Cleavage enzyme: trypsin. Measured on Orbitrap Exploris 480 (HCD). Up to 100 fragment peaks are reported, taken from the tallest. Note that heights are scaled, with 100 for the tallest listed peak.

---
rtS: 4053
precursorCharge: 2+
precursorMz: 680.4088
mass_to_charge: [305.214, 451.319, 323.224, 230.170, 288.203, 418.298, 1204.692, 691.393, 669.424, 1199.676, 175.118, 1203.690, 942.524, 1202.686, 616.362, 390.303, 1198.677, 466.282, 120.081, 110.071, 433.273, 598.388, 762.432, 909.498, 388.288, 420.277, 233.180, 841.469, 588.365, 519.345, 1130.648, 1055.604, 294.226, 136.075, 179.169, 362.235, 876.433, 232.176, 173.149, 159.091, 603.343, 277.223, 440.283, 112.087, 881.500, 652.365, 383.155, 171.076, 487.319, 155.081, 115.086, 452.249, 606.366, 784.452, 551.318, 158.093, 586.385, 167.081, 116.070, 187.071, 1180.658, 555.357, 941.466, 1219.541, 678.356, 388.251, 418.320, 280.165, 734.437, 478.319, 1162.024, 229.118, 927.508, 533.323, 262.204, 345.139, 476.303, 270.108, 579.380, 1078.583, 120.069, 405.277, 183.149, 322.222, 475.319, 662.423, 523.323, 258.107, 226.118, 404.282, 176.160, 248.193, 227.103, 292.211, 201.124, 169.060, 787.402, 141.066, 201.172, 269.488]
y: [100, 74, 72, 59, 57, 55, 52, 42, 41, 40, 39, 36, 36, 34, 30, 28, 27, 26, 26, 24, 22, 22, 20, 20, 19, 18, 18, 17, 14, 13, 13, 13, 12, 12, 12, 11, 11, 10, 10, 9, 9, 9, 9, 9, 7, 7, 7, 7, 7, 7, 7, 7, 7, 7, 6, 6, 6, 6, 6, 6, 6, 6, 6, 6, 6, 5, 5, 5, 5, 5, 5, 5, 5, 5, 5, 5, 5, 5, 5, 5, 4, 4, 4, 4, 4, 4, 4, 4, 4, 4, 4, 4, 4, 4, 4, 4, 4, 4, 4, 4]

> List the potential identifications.
(tmtpro)-ITGDAFK(tmtpro) 99%

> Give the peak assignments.
ion	m/z
immonium F	120.081
intact tag	305.214
int. TGDA	345.139
a1	390.303
b1	418.298
y1	451.319
b2	519.345
y2	598.388
y3	669.424
b4	691.393
a5	734.437
b5	762.432
y4	784.452
y5	841.469
a6	881.500
b6	909.498
y6	942.524

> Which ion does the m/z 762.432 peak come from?
That's b5 at m/z 762.432, in other words the first 5 residues (ITGDA), charge 1+.

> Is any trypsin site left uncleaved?
Count: 0.